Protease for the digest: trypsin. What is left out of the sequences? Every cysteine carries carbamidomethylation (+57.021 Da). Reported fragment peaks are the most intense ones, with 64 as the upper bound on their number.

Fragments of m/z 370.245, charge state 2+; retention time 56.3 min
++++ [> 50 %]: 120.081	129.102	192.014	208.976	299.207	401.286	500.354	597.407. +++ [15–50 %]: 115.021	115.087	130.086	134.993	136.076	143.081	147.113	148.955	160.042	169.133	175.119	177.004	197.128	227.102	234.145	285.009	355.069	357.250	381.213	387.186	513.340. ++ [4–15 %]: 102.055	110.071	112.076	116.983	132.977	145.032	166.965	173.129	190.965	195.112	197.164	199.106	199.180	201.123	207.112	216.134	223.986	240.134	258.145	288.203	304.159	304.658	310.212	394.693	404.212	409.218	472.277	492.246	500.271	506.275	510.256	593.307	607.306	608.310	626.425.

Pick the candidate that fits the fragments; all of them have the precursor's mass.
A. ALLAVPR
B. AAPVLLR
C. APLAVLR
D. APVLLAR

AAPVLLR, option B.

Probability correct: 98%
Annotated peaks:
a(2) 115.09
b(2) 143.08
y(1) 175.12
b(3) 240.13
y(2) 288.20
y(5)^2 299.21
PVL internal 310.21
y(3) 401.29
y(4) 500.35
y(5) 597.41